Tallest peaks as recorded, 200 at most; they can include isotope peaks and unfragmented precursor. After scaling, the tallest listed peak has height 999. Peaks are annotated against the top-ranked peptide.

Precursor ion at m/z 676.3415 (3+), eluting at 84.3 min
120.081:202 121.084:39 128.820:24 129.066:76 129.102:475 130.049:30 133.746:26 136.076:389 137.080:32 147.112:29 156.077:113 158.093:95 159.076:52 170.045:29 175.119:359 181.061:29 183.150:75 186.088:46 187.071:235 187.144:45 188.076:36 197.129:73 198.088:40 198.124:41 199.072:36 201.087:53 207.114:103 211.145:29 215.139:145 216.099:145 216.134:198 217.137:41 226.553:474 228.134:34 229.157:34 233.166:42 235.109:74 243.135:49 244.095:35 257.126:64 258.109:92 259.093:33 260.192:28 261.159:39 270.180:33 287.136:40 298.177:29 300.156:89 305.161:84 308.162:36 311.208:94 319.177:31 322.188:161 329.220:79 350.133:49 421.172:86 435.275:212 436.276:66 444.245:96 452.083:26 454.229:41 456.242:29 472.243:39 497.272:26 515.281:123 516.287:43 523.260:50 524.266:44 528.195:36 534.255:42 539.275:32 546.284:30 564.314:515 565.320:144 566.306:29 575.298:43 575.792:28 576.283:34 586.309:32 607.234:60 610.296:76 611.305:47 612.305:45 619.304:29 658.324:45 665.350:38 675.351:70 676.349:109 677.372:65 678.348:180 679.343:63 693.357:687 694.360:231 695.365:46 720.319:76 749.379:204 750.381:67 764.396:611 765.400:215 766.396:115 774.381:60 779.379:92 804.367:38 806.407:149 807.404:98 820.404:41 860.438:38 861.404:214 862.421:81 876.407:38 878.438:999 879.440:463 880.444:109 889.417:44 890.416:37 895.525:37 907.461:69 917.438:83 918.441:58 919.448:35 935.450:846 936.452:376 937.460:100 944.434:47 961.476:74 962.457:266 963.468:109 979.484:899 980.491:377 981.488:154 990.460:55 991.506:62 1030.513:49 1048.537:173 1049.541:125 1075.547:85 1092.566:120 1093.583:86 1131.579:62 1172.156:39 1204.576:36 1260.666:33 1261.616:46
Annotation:
175.119	y1
322.188	y2
435.275	y3
564.314	y4
693.357	y5
764.396	y6
878.438	y7
979.484	y8
1092.566	y9
216.134	b2
329.220	b3
444.245	b4
515.281	b5
678.348	b6
749.379	b7
806.407	b8
935.450	b9
1048.537	b10
575.298	b11(2+)
158.093	y1-NH3
305.161	y2-NH3
860.438	y7-H2O
861.404	y7-NH3
961.476	y8-H2O
962.457	y8-NH3
1075.547	y9-NH3
1204.576	y10-NH3
1261.616	y11-NH3
198.124	b2-H2O
311.208	b3-H2O
497.272	b5-H2O
917.438	b9-H2O
1030.513	b10-H2O
1131.579	b11-H2O
129.066	internal AG
159.076	internal DA-CO
186.088	internal NA
187.071	internal DA
187.144	internal IT-CO
197.129	internal IT-H2O
198.088	internal TN-H2O
201.087	internal AE
207.114	internal AY-CO
215.139	internal IT
216.099	internal TN
233.166	internal LF-CO
235.109	internal AY
243.135	internal EI
258.109	internal AGE
259.093	internal EE
261.159	internal LF
287.136	internal TNA
300.156	internal LDA
350.133	internal DAY
421.172	internal DAYA
120.081	immonium F
136.076	immonium Y
121.084	immonium F isotope
137.080	immonium Y isotope
188.076	internal DA isotope
217.137	b2 isotope
436.276	y3 isotope
516.287	b5 isotope
565.320	y4 isotope
694.360	y5 isotope
695.365	y5 2nd isotope
750.381	b7 isotope
765.400	y6 isotope
766.396	y6 2nd isotope
807.404	b8 isotope
879.440	y7 isotope
880.444	y7 2nd isotope
918.441	b9-H2O isotope
919.448	b9-H2O 2nd isotope
936.452	b9 isotope
937.460	b9 2nd isotope
963.468	y8-NH3 isotope
980.491	y8 isotope
981.488	y8 2nd isotope
1049.541	b10 isotope
First choice: SKLDAYAGEITNAEELFR, probability 0.99
Monoisotopic mass: 2026.0007 Da | Precursor error: +1.0 ppm | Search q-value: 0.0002 | Source protein: Carbohydrate ABC transporter permease (CBS1_09110, A0AAE5XDI3) | Location: 403-420 | Organism: Fervidobacterium changbaicum | Residues whose order the peaks leave open: S1-K2

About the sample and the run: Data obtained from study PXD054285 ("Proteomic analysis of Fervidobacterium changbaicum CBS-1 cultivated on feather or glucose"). Species of origin: Fervidobacterium changbaicum. Conditions of this sample: strain: CBS-1; genome: CP026721. Protein cleavage by trypsin. Instrument | Orbitrap Exploris 480.